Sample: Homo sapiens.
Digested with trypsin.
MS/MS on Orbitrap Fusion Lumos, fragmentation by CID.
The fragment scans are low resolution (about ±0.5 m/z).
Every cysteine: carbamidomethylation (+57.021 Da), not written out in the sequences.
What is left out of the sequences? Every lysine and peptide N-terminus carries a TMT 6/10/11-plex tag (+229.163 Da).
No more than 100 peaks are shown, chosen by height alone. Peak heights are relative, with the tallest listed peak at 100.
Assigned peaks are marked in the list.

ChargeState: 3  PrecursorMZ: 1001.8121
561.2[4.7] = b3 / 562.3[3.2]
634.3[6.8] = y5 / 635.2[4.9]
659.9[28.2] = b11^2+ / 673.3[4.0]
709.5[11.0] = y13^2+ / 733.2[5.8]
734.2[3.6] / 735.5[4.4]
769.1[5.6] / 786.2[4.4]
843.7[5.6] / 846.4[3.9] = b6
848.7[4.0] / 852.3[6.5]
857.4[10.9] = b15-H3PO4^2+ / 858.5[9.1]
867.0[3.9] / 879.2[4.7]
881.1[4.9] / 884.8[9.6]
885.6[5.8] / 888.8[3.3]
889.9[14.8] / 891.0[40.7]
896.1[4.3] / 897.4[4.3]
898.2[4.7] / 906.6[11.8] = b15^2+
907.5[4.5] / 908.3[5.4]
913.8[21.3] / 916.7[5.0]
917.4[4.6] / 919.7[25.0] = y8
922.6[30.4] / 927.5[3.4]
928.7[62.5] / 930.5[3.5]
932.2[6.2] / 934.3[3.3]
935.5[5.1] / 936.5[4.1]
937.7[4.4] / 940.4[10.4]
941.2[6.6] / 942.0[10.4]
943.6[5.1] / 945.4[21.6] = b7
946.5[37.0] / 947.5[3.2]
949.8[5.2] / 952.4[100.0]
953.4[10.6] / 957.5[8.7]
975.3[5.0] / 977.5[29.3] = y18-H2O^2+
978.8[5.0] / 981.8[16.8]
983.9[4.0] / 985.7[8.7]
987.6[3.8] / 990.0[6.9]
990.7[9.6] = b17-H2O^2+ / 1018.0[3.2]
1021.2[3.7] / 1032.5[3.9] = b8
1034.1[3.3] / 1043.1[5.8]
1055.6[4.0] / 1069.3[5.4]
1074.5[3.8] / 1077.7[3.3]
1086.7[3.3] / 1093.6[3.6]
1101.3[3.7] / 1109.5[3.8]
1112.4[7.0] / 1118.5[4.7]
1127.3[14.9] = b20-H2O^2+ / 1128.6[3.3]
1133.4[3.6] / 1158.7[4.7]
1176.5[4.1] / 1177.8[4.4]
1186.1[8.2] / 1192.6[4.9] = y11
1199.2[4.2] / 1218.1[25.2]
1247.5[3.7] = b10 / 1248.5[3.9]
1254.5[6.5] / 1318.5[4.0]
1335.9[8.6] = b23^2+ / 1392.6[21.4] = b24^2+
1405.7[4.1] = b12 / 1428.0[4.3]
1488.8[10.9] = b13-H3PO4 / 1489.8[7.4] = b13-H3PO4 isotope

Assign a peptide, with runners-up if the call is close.
TETPSTVSTNAST[+79.9663]PQSVSSVVHYLAM (good, 90%) / TETPSTVSTNAS[+79.9663]TPQSVSSVVHYLAM (speculative, 5%)
Localization is not certain.

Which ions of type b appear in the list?
b3, b6, b7, b8, b10, b11, b12, b15, b23 and b24.

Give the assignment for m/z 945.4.
The annotation at m/z 945.4 is b7, which stands for the first 7 residues (TETPSTV), charge 1+.

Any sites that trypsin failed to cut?
No.

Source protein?
Bromodomain adjacent to zinc finger domain protein 1A (BAZ1A, Q9NRL2), residues 1057 to 1082.